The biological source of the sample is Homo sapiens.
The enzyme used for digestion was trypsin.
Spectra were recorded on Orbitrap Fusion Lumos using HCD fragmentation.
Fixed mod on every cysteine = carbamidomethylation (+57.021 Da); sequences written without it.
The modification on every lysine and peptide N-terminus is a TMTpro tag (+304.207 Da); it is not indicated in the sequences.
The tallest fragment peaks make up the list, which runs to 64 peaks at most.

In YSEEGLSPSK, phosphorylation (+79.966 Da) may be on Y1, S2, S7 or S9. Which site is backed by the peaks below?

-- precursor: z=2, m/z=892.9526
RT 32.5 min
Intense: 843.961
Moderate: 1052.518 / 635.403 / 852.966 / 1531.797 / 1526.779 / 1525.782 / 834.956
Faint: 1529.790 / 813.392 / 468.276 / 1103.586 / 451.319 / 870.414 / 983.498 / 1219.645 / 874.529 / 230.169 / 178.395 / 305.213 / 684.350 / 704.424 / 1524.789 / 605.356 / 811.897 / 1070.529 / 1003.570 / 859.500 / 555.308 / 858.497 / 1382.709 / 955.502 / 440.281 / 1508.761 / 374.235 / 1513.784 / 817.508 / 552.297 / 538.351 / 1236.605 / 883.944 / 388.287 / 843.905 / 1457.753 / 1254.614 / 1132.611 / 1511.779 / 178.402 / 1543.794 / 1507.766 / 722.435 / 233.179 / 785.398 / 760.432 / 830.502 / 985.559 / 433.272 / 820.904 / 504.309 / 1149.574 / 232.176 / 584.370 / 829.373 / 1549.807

The site of modification is S7; the peptide is YSEEGLS(+79.97)PSK. The modification must be on S7, not on S9, to fit y2 at 538.351 and y3 at 635.403. S7 fits b4 at 813.392, b5 at 870.414 and b6 at 983.498; the alternative, S2, fails to. Placement on S7 fits b1 at 468.276, b4 at 813.392 and b5 at 870.414; placement on Y1 does not.

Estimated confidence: almost certain, 99%
Peak assignments:
  305.213 cleaved tag
  440.281 a1
  451.319 y1
  468.276 b1
  538.351 y2
  555.308 b2
  635.403 y3
  684.350 b3
  704.424 y4-98
  785.398 a4
  813.392 b4
  817.508 y5-98
  843.961 p-98^2
  870.414 b5
  874.529 y6-98
  883.944 p-18^2
  955.502 a6
  983.498 b6
  1003.570 y7-98
  1052.518 b7-98
  1132.611 y8-98
  1149.574 b8-98
  1219.645 y9-98
  1236.605 b9-98